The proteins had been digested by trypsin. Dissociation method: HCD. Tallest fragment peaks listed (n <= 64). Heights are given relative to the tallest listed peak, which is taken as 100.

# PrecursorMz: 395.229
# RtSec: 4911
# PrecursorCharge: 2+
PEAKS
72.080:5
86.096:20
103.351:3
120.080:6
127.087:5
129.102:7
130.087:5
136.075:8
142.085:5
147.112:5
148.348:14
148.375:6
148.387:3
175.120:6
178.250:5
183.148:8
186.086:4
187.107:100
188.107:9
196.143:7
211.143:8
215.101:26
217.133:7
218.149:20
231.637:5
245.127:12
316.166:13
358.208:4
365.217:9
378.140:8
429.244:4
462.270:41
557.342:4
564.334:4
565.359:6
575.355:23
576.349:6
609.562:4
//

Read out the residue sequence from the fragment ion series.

The precursor's neutral mass is 788.443 Da, given m/z 395.229 and charge 2+.

From the C-terminus, the y series, with water plus one proton (19.018) as its origin:
y1 147.112: +128.094 = K
y2 218.149: +71.037 = A
y3 365.217: +147.068 = F
y4 462.270: +97.053 = P
y5 575.355: +113.085 = L/I
The whole peptide (MH+) lies 214.10 above the last y ion, matching a mass that would fit D + V

Sequence with mass gaps: [214.10 Da]LPFAK. Leu and Ile weigh the same, so both are written L.

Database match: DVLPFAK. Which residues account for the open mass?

The gap of 214.10 is DV, calculated 214.095.
Its calculated mass is 788.443 Da, and the precursor gives 788.443.

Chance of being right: 98%
Assigned peaks: 187.11 (a2) | 462.27 (y4) | 215.10 (b2) | 575.36 (y5) | 86.10 (L/I immonium) | 218.15 (y2) | 316.17 (int(PFA)) | 245.13 (int(PF)) | 365.22 (y3) | 211.14 (int(LP)) | 183.15 (int(LP-CO)) | 217.13 (int(PF-CO)) | 129.10 (y1-H2O) | 120.08 (F immonium) | 231.64 (y4++) | 72.08 (V immonium) | 147.11 (y1) | 130.09 (y1-NH3) | 358.21 (int(LPF)) | 429.24 (int(LPFA))